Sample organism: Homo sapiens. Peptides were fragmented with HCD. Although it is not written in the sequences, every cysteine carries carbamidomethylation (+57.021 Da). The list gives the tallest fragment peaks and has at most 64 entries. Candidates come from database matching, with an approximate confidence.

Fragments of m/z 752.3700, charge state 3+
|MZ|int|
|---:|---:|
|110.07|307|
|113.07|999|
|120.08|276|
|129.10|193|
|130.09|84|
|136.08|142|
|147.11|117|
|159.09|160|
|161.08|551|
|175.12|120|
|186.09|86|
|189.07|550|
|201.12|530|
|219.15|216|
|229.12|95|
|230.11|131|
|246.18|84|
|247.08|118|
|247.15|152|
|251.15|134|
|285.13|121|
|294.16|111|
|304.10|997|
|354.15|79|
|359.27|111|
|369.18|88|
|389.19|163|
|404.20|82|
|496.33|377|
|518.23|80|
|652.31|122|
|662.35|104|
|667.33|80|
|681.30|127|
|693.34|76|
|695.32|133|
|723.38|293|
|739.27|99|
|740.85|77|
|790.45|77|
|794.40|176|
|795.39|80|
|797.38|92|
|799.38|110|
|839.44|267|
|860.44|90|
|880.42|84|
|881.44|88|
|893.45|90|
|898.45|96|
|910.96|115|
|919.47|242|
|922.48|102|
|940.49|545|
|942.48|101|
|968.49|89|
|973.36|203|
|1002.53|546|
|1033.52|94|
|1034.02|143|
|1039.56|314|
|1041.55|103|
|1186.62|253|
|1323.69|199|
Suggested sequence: GMDITQEGVHFVTGGNDHLVK as its M+1 isotope
ID confidence: 90%
Modified residues: none | Protein's organism: Homo sapiens | Observed mass: 2254.088 Da (M+1 peak) | Residues the ladder does not order: G1-M2, Q6-V9, G14-D17
Interpreted peaks: H immonium (110.07), F immonium (120.08), y1-H2O (129.10), y1-NH3 (130.09), y1 (147.11), a2 (161.08), b2 (189.07), internal VT (201.12), internal FV-CO (219.15), internal DI (229.12), internal TQ (230.11), y2 (246.18), internal MD (247.08), internal FV (247.15), internal HL (251.15), internal HF (285.13), internal GVH (294.16), b3 (304.10), y3 (359.27), y4 (496.33), b5 (518.23), y12++ (662.35), y8 (839.44), y16-NH3++ (860.44), y17-NH3++ (910.96), y17++ (919.47), y9-H2O (922.48), y9 (940.49), y19++ (1033.52), y19++ iso1 (1034.02), y10 (1039.56), y11 (1186.62), y12 (1323.69)